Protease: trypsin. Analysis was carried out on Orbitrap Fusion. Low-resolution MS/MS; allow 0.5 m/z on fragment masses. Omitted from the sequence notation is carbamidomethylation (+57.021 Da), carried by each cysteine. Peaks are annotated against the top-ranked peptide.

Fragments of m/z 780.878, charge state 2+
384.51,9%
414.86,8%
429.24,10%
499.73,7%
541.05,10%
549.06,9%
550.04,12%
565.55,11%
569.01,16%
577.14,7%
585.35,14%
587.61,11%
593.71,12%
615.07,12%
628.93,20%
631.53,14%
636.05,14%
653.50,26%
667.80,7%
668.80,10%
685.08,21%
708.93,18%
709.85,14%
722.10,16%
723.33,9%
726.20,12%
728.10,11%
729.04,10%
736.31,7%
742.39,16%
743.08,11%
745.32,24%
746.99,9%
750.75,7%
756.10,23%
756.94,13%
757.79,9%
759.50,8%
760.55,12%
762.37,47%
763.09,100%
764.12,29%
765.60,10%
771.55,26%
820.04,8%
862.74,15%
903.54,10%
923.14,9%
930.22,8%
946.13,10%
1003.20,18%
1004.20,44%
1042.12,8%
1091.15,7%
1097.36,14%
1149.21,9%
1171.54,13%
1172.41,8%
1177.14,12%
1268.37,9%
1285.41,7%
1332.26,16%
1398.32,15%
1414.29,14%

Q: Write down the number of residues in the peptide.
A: It contains 16 residues.

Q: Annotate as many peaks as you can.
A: 615.07 is b(7), 653.50 is y(13)^2+, 736.31 is y(15)-18^2+, 745.32 is y(15)^2+, 1285.41 is b(14)

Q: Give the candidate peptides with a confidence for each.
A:
1. AALQSSGGDENAALEK | 0.99

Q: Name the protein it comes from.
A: E2 ubiquitin-conjugating enzyme (KP509_18G014700, A0A8T2SRE3), residues 174 to 189.

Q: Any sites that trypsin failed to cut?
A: Zero missed sites.